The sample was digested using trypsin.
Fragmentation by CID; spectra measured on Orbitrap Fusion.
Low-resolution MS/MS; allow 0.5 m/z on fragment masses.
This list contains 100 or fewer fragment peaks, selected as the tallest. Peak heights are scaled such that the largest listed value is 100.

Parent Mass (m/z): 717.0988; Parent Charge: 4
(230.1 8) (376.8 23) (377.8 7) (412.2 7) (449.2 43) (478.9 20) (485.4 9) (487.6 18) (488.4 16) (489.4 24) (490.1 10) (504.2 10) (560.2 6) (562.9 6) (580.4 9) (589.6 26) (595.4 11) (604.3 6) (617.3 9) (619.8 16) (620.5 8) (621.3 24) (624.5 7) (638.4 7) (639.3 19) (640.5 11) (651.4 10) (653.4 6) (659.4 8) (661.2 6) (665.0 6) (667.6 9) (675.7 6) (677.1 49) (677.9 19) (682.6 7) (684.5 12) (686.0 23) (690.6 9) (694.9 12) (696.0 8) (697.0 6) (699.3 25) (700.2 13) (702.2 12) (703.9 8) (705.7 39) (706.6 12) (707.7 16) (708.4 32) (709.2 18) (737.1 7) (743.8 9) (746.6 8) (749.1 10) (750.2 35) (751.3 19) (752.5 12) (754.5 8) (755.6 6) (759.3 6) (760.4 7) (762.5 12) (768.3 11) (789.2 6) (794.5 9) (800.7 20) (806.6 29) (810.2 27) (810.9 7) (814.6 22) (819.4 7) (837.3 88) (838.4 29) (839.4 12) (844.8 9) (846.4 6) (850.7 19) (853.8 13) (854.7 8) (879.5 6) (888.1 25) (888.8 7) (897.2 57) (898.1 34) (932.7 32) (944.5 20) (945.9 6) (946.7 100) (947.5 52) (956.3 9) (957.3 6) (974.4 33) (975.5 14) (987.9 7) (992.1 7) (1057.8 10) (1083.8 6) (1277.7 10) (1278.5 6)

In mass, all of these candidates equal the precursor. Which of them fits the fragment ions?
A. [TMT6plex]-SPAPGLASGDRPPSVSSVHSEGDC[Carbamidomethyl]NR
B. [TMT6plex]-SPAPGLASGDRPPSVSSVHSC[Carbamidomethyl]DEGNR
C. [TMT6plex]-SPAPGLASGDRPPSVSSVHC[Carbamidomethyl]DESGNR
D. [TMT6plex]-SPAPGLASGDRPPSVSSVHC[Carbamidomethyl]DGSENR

Result: A, [TMT6plex]-SPAPGLASGDRPPSVSSVHSEGDC[Carbamidomethyl]NR.

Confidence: confident, 99%
Fragment ions: 449.2 -> y3 | 485.4 -> b3 | 604.3 -> y5-NH3 | 619.8 -> b11++ | 621.3 -> y5 | 639.3 -> b5 | 677.1 -> b19+++ | 705.7 -> y20+++ | 750.2 -> y6 | 751.3 -> y6 M+1 | 760.4 -> b14++ | 810.2 -> b15++ | 814.6 -> y15++ | 819.4 -> y7-H2O | 837.3 -> y7 | 838.4 -> y7 M+1 | 850.7 -> y25+++ | 853.8 -> b16++ | 888.1 -> b17-H2O++ | 897.2 -> b17++ | 946.7 -> b18++ | 956.3 -> y8-H2O | 957.3 -> y8-H2O M+1 | 974.4 -> y8 | 975.5 -> y8 M+1 | 1057.8 -> y20++